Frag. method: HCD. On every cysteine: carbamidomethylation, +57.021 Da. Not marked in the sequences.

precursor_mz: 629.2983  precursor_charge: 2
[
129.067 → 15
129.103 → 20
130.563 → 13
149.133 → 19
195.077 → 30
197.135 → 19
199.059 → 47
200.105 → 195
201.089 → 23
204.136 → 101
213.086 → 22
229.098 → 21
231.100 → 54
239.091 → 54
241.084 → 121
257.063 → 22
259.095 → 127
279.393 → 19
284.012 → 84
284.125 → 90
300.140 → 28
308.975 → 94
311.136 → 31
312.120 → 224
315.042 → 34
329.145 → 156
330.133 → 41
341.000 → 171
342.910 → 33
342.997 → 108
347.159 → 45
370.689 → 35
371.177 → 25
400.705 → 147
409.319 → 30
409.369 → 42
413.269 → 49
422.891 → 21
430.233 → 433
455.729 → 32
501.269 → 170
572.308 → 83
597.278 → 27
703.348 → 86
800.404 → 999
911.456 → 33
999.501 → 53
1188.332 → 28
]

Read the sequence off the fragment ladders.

The precursor sits at m/z 629.2983 with charge 2+, so the neutral mass is 1256.582 Da.

Stepping through the y ions from the C-terminus, beginning from water plus a proton (19.018):
y2 204.136: +185.118 = a gap that fits G + K (order open)
y4 430.233: +226.097 = a gap that fits E + P (order open)
y5 501.269: +71.036 = A
y6 572.308: +71.039 = A
y7 703.348: +131.040 = M
y8 800.404: +97.056 = P
y10 999.501: +199.097 = a gap that fits A + Q (order open)
The whole peptide (MH+) lies 258.09 above the last y ion, matching perhaps E + E

The b series is read from the N-terminus and starts from a proton (1.007):
b2 259.095: +258.088 = perhaps E + E
b3 330.133: +71.038 = A

Given the precursor mass, the b ion at 330.133 and the y ion at 800.404 break bonds that are 128.06 apart: Q

That gives [258.088]AQPMAA[226.097][185.118]; these steps do not settle the rest.

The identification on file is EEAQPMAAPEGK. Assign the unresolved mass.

The gap of 258.088 is EE, calculated 258.085.
The gap of 226.097 is PE, calculated 226.095.
The gap of 185.118 is GK, calculated 185.116.
Its calculated mass is 1256.571 Da, and the precursor gives 1256.582.

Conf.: 99%
Labelled peaks: [(204.136, "y(2)"), (430.233, "y(4)"), (501.269, "y(5)"), (572.308, "y(6)"), (703.348, "y(7)"), (800.404, "y(8)"), (400.705, "y(8)^2"), (999.501, "y(10)"), (259.095, "b(2)"), (330.133, "b(3)"), (129.103, "y(1)-H2O"), (455.729, "y(9)-H2O^2"), (241.084, "b(2)-H2O"), (312.120, "b(3)-H2O"), (231.100, "a(2)"), (200.105, "int. AQ"), (201.089, "int. EA"), (284.125, "int. PEG"), (300.140, "int. PMA"), (311.136, "int. EAQ-H2O"), (329.145, "int. EAQ"), (371.177, "int. PMAA"), (597.278, "int. PMAAPE")]